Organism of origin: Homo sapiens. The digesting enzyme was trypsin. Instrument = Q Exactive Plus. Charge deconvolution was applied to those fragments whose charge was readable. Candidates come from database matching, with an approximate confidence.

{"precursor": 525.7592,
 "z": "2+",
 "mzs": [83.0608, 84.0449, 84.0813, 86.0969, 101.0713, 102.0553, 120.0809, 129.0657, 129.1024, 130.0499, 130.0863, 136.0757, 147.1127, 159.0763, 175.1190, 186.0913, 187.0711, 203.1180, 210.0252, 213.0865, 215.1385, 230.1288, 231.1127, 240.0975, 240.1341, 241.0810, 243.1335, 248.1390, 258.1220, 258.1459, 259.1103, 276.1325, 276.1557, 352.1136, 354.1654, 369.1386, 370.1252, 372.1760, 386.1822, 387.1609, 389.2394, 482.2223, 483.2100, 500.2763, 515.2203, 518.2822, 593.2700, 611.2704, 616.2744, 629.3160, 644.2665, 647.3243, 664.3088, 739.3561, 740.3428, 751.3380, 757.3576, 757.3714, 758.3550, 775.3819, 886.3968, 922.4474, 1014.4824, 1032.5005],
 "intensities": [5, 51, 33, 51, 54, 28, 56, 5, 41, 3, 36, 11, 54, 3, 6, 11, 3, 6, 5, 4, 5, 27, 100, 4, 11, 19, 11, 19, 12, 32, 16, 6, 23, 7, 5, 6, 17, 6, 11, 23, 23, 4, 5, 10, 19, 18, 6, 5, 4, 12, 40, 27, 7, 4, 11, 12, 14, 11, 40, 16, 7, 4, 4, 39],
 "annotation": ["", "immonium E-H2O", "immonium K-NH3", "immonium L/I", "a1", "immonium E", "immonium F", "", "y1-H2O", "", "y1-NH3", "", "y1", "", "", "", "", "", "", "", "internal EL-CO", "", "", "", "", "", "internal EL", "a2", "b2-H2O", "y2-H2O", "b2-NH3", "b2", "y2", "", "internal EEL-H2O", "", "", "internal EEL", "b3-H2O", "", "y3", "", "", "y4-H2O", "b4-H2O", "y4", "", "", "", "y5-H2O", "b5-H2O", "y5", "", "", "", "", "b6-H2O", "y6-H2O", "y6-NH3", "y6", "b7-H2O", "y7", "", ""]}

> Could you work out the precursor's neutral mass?
Using (m/z − 1.00728) × 2, the mass is 1049.504 Da.

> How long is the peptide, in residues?
8 residues.

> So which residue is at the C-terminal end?
Lysine (K)

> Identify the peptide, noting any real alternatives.
QFQEELEK
Reliability: 0.99